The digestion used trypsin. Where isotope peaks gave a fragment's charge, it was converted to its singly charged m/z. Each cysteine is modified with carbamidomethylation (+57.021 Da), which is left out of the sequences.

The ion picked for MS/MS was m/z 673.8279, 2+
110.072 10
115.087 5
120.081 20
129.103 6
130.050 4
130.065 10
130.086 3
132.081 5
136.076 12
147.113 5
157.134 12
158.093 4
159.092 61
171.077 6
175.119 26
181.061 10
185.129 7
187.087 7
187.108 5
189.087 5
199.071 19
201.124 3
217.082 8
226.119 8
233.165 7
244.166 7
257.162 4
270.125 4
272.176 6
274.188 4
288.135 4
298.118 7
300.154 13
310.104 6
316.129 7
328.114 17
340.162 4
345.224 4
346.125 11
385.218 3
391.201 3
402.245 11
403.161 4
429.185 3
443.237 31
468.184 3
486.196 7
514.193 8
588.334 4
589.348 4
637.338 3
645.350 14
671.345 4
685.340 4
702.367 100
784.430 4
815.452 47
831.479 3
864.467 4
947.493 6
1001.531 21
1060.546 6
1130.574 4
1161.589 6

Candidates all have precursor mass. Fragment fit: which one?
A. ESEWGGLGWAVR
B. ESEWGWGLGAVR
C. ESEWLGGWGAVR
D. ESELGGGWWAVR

C fits best.

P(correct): 99%
Interpreted peaks: 158.093 y1-NH3 | 159.092 imm. W | 175.119 y1 | 189.087 a2 | 199.071 b2-H2O | 217.082 b2 | 257.162 y2-NH3 | 274.188 y2 | 288.135 int EW-CO | 298.118 int EW-H2O | 316.129 int EW | 328.114 b3-H2O | 345.224 y3 | 346.125 b3 | 385.218 y4-NH3 | 402.245 y4 | 403.161 int SEW | 514.193 b4-H2O | 645.350 y6 | 685.340 y7-NH3 | 702.367 y7 | 815.452 y8 | 1001.531 y9 | 1130.574 y10